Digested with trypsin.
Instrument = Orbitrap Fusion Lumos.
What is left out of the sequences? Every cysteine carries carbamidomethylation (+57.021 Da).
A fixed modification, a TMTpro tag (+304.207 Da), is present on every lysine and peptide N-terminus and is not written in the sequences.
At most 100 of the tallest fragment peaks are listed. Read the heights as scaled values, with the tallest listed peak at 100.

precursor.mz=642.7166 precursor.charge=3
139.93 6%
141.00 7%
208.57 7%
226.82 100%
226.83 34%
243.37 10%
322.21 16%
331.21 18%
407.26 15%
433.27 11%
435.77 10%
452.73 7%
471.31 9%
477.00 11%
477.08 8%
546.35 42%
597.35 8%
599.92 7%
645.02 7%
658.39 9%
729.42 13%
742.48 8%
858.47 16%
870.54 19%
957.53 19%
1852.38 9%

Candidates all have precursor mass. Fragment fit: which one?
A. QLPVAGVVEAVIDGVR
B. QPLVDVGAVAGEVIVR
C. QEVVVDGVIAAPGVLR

A - QLPVAGVVEAVIDGVR. Compare the matched b and y ions: 9 for A, 2 for B and 1 for C.

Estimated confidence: 99%
Interpreted peaks: y_3 331.21 | b_1 433.27 | b_2 546.35 | y_6 658.39 | y_7 729.42 | b_4 742.48 | y_8 858.47 | b_6 870.54 | y_9 957.53